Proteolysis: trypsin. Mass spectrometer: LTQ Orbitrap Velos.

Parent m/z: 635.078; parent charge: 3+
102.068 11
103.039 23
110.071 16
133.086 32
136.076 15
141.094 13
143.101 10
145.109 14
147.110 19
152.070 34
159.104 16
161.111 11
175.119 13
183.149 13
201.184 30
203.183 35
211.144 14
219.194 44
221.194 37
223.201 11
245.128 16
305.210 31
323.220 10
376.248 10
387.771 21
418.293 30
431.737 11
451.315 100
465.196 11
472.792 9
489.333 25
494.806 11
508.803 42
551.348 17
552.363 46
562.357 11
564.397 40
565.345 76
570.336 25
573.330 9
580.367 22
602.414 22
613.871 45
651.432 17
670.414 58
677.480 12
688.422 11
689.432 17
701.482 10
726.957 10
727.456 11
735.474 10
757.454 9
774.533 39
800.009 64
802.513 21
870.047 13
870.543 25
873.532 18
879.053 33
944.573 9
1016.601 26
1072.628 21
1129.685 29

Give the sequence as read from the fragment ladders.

The 3+ precursor at m/z 635.078 corresponds to a neutral mass of 1902.212 Da.

y series, read from the C-terminus, beginning at water plus a proton (19.018):
y1 451.315: +432.297 = K(+304.21)
y2 564.397: +113.082 = L/I
y3 677.480: +113.083 = L/I
y4 774.533: +97.053 = P
Delta mass, final y ion to intact peptide (MH+): 1128.69 = a gap that this step does not resolve

b series, read from the N-terminus, starting from a proton (1.007):
b1 376.248: +375.241 = A with the terminal +304.21
b2 489.333: +113.085 = L/I
b 1016.601: +527.268 = a gap that this step does not resolve
b 1129.685: +113.084 = L/I

Partial sequence: [+304.2054]-AL<527.268>LPLLK[+304.2054]. L is written for L/I.

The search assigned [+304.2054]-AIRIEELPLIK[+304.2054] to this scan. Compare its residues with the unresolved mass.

527.268 Da is RIEE, whose residues add up to 527.270.
Peptide mass: 1902.213 Da (calculated).

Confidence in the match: secure, 99%
Fragment assignments: 305.210 (whole tag) | 323.220 (b3++) | 376.248 (b1+) | 387.771 (y4++) | 451.315 (y1+) | 489.333 (b2+) | 508.803 (b6++) | 564.397 (y2+) | 565.345 (b7++) | 613.871 (b8++) | 670.414 (b9++) | 677.480 (y3+) | 726.957 (b10++) | 727.456 (b10++ isotope) | 774.533 (y4+) | 1016.601 (b6+) | 1129.685 (b7+)